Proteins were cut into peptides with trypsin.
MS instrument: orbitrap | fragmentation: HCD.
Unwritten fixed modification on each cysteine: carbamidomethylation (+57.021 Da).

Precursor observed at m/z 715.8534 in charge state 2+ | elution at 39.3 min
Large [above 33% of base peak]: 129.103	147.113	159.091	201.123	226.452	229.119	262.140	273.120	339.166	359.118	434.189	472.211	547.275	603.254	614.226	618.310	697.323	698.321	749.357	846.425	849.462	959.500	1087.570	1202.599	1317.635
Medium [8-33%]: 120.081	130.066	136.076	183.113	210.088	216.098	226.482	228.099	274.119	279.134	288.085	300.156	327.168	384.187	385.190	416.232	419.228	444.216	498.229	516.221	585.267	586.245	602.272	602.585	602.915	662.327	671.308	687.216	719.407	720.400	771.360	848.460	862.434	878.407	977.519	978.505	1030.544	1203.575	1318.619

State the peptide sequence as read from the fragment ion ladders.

The precursor is at m/z 715.8534, its charge is 2+, and its neutral mass is 1429.692 Da.

The y-ion series, read from the C-terminus, with a start of 19.018 (water plus a proton):
y1 147.113: +128.095 = K
y2 262.140: +115.027 = D
y4 434.189: +172.049 = a gap that could be D + G
y5 547.275: +113.086 = L/I
y6 618.310: +71.035 = A
y8 846.425: +228.115 = a gap that could be D + L/I, or E + V
y9 959.500: +113.075 = L/I
y10 1030.544: +71.044 = A
y11 1087.570: +57.026 = G
y12 1202.599: +115.029 = D
y13 1317.635: +115.036 = D
Remaining mass between the last y ion and MH+: 113.06 = L/I

From a start of one proton (1.007), the b ions read from the N-terminal end:
b2 229.119: +228.112 = a gap that could be D + L/I, or E + V, or M + P
b? 472.211: +243.092 = a gap that could be D + Q, or E + N, or G + W

Putting the steps together: LDDGAL[gap 228.115]AL[gap 172.049]DK. This is not a full sequence. I and L are not distinguished.

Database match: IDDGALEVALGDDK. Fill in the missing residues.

The gap of 228.115 is EV, calculated 228.111.
The gap of 172.049 is GD, calculated 172.048.
Total: 1429.694 Da calculated, 1429.692 Da from the precursor.

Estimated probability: 0.99
Assigned peaks:
mz,ion
147.113,y1
262.140,y2
434.189,y4
547.275,y5
618.310,y6
846.425,y8
959.500,y9
1030.544,y10
1087.570,y11
1202.599,y12
1317.635,y13
229.119,b2
472.211,b5
129.103,y1-H2O
201.123,a2
288.085,int(DDG)
300.156,int(EVA)